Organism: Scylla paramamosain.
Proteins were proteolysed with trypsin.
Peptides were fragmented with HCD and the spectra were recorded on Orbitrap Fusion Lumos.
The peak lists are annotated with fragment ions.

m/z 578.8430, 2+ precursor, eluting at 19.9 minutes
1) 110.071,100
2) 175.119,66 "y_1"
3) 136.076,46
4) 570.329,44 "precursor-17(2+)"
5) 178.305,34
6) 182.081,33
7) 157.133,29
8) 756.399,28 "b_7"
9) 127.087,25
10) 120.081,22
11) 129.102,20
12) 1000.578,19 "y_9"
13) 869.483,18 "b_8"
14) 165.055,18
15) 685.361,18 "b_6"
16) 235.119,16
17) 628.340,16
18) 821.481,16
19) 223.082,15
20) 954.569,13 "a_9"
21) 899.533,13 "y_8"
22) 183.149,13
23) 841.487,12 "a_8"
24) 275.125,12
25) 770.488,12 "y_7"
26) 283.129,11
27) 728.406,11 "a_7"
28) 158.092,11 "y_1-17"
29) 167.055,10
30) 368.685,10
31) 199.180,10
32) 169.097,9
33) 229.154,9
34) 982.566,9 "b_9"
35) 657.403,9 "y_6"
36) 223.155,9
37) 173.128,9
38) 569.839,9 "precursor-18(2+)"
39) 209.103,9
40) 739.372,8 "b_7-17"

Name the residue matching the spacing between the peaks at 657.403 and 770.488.
Observed difference: 113.085. Matching residue: leucine or isoleucine (L/I). Residue mass: 113.084.

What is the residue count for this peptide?
10 residues in total.

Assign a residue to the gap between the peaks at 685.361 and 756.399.
Peak-to-peak difference 71.038; matches alanine (A), residue mass 71.037.

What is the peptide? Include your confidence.
RTEIANALIR
Reliability: very high
Other possibilities: none found

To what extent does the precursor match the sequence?
m/z (calc) = 578.8435; error = -0.8 ppm.

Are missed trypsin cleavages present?
The count is 1, after R1.